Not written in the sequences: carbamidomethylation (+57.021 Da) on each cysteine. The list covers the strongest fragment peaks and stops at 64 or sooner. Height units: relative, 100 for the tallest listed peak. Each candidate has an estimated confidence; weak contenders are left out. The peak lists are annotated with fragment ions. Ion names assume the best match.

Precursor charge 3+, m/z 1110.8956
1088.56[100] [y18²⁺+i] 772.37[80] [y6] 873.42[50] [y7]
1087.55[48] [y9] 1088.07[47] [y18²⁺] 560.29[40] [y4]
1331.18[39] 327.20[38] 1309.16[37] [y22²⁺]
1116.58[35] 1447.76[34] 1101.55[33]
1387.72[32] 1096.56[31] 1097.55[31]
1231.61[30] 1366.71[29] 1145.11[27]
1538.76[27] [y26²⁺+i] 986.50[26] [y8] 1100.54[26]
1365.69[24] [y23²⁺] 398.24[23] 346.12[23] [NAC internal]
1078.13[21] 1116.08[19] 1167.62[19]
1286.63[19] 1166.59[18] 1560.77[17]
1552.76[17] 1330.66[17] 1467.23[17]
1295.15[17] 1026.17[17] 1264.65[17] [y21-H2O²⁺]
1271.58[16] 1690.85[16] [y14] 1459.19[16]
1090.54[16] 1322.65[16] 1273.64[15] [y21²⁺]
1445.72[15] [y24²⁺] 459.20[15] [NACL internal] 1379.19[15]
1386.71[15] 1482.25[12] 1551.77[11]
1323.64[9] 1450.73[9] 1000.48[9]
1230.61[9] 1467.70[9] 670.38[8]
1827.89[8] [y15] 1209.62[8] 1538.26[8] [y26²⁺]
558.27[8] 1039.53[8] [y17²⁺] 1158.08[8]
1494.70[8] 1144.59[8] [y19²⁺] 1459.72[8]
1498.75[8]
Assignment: (carb)-LVNACLAEELPHIHAFEQKTLTPDQWAR
Match confidence: 98%
Mods: carbamylation on the N-terminus
Backbone bonds with an ion: 15 of 27
Protein match: BolA-like protein 2 (BOLA2, Q9H3K6)
Protein's organism: Homo sapiens
Residues whose order the peaks leave open: L1-V2, N3-A4, H12-I13, A15-K19, P23-D24, Q25-R28

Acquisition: Species sampled: Homo sapiens. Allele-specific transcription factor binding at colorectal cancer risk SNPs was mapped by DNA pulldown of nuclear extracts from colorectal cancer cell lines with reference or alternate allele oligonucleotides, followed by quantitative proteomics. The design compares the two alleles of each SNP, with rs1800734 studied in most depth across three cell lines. Recorded for this sample: strain: LoVo. Proteolysis: trypsin. For these spectra the fragmentation method was HCD.